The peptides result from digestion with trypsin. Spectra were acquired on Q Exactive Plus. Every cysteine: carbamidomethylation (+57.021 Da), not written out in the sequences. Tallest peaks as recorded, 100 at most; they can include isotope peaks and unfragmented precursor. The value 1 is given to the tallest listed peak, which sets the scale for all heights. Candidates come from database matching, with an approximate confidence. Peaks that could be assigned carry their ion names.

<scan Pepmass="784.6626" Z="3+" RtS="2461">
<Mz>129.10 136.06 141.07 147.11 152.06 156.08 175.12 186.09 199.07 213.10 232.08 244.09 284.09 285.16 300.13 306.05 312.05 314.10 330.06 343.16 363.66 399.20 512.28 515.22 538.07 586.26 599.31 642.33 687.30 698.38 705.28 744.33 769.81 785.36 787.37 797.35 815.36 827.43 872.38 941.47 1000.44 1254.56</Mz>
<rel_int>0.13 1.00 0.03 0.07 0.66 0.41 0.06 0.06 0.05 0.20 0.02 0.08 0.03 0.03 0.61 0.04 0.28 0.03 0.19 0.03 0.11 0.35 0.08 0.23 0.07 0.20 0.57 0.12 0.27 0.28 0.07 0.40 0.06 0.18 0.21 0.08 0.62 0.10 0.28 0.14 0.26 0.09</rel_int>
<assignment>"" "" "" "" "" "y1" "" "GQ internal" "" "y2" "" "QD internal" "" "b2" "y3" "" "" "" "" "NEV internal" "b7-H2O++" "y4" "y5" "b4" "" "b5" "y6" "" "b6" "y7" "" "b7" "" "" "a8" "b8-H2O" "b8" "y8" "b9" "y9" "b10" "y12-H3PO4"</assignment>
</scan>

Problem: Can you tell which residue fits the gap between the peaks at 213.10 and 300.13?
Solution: A residue mass of 87.03, that of serine (S), matches the observed gap of 87.03.

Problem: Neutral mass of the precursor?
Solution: 2350.966 Da, found by subtracting 1.00728 from the m/z and multiplying the difference by 3.

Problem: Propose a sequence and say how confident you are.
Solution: {"RQDDATGAGQDS[Phospho]ENEVSLVSGH": "99%"}